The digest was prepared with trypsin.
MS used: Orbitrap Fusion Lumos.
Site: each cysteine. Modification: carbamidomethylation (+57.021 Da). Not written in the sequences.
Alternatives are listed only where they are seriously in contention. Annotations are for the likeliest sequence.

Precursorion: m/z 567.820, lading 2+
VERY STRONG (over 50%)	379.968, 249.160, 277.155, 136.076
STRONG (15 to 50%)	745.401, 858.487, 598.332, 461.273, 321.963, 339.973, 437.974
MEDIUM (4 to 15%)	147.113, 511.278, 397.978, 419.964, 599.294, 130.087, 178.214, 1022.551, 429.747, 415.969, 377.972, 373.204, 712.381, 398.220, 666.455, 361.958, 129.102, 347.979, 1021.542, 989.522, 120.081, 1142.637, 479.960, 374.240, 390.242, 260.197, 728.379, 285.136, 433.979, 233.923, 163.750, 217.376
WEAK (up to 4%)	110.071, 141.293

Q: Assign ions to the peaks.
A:
| m/z | ion |
|---|---|
| 147.113 | y1 +K |
| 260.197 | y2 +L |
| 374.240 | y3 +N |
| 461.273 | y4 +S |
| 598.332 | y5 +H |
| 745.401 | y6 +F |
| 373.204 | y6^2 |
| 858.487 | y7 +I |
| 429.747 | y7^2 |
| 1021.542 | y8 +Y |
| 511.278 | y8^2 |
| 277.155 | b2 +LY |
| 390.242 | b3 +I |
| 129.102 | y1-18 |
| 130.087 | y1-17 |
| 728.379 | y6-17 |
| 249.160 | a2 |
| 285.136 | internal-FH |
| 398.220 | internal-IFH |
| 110.071 | immonium H |
| 120.081 | immonium F |
| 136.076 | immonium Y |

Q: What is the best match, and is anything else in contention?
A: LYIFHSNLK
Probability: 99%

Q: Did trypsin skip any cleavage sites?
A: Zero missed sites.

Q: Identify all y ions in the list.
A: y1, y2, y3, y4, y5, y6, y7 and y8.